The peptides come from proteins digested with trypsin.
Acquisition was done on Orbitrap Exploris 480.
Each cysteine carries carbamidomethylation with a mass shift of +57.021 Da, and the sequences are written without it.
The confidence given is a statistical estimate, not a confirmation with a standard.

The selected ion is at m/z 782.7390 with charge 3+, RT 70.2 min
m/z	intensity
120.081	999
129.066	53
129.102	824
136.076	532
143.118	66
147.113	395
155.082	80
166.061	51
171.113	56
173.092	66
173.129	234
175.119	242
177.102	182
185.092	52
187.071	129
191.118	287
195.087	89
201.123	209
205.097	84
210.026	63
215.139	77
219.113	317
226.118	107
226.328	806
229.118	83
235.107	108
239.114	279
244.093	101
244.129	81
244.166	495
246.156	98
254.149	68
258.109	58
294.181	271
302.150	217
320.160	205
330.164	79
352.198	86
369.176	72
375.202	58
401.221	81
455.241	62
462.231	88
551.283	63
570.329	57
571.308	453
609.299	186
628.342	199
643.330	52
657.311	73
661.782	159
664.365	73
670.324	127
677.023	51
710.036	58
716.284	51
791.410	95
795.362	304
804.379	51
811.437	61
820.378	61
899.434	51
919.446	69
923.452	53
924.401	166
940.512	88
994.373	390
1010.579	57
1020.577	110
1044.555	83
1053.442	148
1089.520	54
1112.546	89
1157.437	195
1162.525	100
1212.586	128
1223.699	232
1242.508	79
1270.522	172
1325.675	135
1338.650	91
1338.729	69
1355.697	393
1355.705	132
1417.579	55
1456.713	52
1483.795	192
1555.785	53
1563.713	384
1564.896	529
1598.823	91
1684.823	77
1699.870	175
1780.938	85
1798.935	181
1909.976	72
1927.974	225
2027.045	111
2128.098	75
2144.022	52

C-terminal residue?
Lysine, i.e. K.

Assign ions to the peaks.
m/z 147.113: y1
m/z 244.166: y2
m/z 375.202: y3
m/z 1044.555: y9
m/z 1355.697: y12
m/z 1483.795: y13
m/z 1598.823: y14
m/z 1699.870: y15
m/z 1798.935: y16
m/z 1927.974: y17
m/z 2027.045: y18
m/z 2128.098: y19
m/z 710.036: y19(3+)
m/z 219.113: b2
m/z 320.160: b3
m/z 129.102: y1-H2O
m/z 1780.938: y16-H2O
m/z 1909.976: y17-H2O
m/z 302.150: b3-H2O
m/z 401.221: b4-H2O
m/z 191.118: a2
m/z 330.164: TVE internal
m/z 120.081: immonium F

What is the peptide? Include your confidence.
FATVEVTDKPVDEALREAMPK
Confidence: high